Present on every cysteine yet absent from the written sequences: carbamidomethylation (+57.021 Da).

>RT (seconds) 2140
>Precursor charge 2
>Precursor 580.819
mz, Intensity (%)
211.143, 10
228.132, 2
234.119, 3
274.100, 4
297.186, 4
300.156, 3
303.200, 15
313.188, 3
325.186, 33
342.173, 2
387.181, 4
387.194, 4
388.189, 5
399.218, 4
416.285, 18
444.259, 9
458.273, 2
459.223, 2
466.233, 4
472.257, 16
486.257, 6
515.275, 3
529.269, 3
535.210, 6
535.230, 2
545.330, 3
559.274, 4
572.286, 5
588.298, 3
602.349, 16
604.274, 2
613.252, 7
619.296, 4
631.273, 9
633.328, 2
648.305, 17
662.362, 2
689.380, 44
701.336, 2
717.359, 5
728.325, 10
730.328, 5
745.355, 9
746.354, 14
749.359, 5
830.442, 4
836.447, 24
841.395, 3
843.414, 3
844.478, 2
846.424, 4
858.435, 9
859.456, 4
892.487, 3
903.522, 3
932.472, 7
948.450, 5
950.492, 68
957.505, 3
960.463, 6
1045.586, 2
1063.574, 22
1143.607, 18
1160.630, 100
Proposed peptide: PLNFSGELVGK (99%)
Mods: none | Calculated mass: 1159.6237 Da | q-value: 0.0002 | Precursor neutral mass: 1159.623 Da | Order not fixed by the main ion series: G10-K11
Ions assigned: b2 (211.143); LN internal (228.132); GEL internal (300.156); y3 (303.200); b3 (325.186); y4 (416.285); a4 (444.259); b4 (472.257); y5 (545.330); y6 (602.349); y7 (689.380); a7 (717.359); b7-NH3 (728.325); b7 (745.355); a8 (830.442); y8 (836.447); b8-NH3 (841.395); b8 (858.435); y9-H2O (932.472); y9 (950.492); b9 (957.505); y10 (1063.574); prec (1160.630)

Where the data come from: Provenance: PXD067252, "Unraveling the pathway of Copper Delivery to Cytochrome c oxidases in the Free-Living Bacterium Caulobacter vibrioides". Sample source (organism): Caulobacter vibrioides NA1000. Experimental condition: strain: NA1000; material: whole cells. Proteins were cut into peptides with trypsin. Instrument = timsTOF Pro.